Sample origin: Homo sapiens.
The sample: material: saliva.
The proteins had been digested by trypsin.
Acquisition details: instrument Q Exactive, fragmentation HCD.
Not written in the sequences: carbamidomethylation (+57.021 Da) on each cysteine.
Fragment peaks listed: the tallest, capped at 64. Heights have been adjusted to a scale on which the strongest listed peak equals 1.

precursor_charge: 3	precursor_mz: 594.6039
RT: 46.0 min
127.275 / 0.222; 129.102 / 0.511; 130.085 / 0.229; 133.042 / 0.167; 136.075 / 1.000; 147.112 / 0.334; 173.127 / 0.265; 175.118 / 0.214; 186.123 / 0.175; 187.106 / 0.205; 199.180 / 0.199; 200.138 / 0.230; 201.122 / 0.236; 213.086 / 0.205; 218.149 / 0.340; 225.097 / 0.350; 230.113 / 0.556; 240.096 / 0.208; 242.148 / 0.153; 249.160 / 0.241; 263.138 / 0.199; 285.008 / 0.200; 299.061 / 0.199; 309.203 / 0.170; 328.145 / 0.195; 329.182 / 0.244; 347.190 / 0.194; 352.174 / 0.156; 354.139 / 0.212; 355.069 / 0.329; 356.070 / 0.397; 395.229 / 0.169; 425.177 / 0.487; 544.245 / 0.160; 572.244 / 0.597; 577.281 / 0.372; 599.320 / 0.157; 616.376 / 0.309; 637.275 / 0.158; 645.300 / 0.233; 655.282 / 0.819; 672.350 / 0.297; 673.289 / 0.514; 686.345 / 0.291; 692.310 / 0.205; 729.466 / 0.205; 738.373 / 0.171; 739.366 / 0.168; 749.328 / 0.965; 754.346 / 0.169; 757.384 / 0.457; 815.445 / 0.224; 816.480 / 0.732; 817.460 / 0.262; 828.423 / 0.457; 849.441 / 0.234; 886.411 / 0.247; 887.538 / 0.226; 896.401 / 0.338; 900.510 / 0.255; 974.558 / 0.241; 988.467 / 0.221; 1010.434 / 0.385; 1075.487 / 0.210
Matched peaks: 147.112 = y1 +K | 218.149 = y2 +A | 347.190 = y3 +E | 577.281 = y5 +TE | 692.310 = y6 +D | 749.328 = y7 +G | 896.401 = y8 +F | 1010.434 = y9 +N | 225.097 = b2 +HS | 354.139 = b3 +E | 425.177 = b4 +A | 572.244 = b5 +F | 673.289 = b6 +T | 886.411 = b8 +VN | 129.102 = y1-H2O | 130.085 = y1-NH3 | 200.138 = y2-H2O | 201.122 = y2-NH3 | 329.182 = y3-H2O | 655.282 = b6-H2O | 328.145 = b6-H2O++ | 754.346 = b7-H2O | 645.300 = a6
Peptide call: HSEAFTVNFGDTEEAK
How sure: 0.99
Next best: none
Mods: none; Molecular formula: C77H112N20O29; Theoretical neutral mass: 1780.7904 Da; Precursor mass error: -0.3 ppm; Matched intensity: 43%; Cleavages seen: 13 of 15; Protein: Alpha-1-antitrypsin (SERPINA1, P01009); Specificity: one end was not made by the enzyme